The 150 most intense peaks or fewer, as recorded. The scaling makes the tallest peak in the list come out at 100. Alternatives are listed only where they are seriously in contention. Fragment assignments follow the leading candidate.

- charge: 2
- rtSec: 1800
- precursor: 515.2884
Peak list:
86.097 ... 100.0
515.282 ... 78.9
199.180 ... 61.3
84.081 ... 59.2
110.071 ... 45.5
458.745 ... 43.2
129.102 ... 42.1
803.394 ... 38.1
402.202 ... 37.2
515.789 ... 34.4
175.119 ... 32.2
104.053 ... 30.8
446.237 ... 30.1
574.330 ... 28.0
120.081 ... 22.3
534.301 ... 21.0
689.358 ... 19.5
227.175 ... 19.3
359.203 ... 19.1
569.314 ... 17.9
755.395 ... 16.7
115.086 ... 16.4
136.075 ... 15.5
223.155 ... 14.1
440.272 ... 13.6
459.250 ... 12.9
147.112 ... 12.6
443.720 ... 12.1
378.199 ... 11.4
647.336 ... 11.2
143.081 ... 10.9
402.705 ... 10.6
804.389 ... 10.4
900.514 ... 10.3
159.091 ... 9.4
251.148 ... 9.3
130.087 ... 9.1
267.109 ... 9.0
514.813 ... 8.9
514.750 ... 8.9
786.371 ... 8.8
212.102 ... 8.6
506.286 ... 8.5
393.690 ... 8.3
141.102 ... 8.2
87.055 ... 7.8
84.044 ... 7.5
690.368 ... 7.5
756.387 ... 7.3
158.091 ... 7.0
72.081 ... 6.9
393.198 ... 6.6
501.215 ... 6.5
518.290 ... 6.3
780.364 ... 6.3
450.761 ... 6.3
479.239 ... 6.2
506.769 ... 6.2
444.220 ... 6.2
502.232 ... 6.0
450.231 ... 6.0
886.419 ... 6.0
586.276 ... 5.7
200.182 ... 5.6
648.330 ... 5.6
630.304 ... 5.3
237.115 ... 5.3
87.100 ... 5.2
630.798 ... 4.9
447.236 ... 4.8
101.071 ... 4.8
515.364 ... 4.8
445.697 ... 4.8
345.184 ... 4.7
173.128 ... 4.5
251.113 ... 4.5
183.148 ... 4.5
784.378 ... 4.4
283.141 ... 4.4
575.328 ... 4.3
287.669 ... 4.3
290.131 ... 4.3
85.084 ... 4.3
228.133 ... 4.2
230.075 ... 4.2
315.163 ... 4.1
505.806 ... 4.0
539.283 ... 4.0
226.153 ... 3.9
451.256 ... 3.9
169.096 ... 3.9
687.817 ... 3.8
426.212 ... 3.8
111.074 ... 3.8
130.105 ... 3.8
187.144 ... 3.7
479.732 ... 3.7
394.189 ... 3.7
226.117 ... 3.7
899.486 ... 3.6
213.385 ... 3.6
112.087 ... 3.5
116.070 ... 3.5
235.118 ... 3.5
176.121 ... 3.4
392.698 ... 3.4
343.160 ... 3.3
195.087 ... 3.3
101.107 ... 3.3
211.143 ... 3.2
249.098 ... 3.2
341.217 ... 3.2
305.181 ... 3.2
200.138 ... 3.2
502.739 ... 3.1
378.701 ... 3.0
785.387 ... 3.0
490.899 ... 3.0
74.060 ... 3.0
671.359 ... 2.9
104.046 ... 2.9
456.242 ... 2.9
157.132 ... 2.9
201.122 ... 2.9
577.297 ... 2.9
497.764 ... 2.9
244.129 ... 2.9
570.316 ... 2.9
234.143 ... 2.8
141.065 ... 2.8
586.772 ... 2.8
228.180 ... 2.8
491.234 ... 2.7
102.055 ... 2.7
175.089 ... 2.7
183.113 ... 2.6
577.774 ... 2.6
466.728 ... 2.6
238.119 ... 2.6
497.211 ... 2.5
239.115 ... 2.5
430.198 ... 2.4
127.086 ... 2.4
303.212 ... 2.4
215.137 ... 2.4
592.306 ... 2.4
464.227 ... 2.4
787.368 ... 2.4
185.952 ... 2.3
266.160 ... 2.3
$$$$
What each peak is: 175.119 -> y1 | 359.203 -> y3 | 446.237 -> y4 | 574.330 -> y5 | 287.669 -> y5++ | 689.358 -> y6 | 345.184 -> y6++ | 803.394 -> y7 | 402.202 -> y7++ | 458.745 -> y8++ | 227.175 -> b2 | 341.217 -> b3 | 456.242 -> b4 | 158.091 -> y1-NH3 | 786.371 -> y7-NH3 | 393.198 -> y7-H2O++ | 393.690 -> y7-NH3++ | 450.231 -> y8-NH3++ | 199.180 -> a2 | 506.286 -> parent-H2O++ | 506.769 -> parent-NH3++ | 200.138 -> LN-CO internal | 228.133 -> LN internal | 230.075 -> ND internal | 244.129 -> DK internal | 343.160 -> LND internal | 84.081 -> imm K-NH3 | 86.097 -> imm L/I | 87.055 -> imm N | 101.107 -> imm K | 112.087 -> imm R-NH3 | 85.084 -> imm K-NH3 isotope | 87.100 -> imm L/I isotope | 176.121 -> y1 isotope | 200.182 -> a2 isotope | 228.180 -> b2 isotope | 394.189 -> y7-NH3++ isotope | 402.705 -> y7++ isotope | 447.236 -> y4 isotope | 459.250 -> y8++ isotope | 575.328 -> y5 isotope | 787.368 -> y7-NH3 isotope
Sequences that fit:
#1 LLNDKSPSR (confidence 99%)
Modifications: none
Molecular formula: C43H76N14O15
Matched intensity: 44%
Precursor neutral mass: 1028.562 Da
Cleavage: one end was not made by the enzyme
Order not fixed by the main ion series: P7-S8

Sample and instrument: This sample is of Maribacter sp. MAR_2009_72 origin. Conditions of this sample: strain: MAR_2009_72 (DSM 29384); material: cells; medium: HaHa_100V with 0.3 g/L casamino acids; treatment: galactose; dose: 2 g/L; time: harvest at OD600 0.25. Proteolysis: trypsin. Recorded with HCD fragmentation (instrument: Q Exactive HF).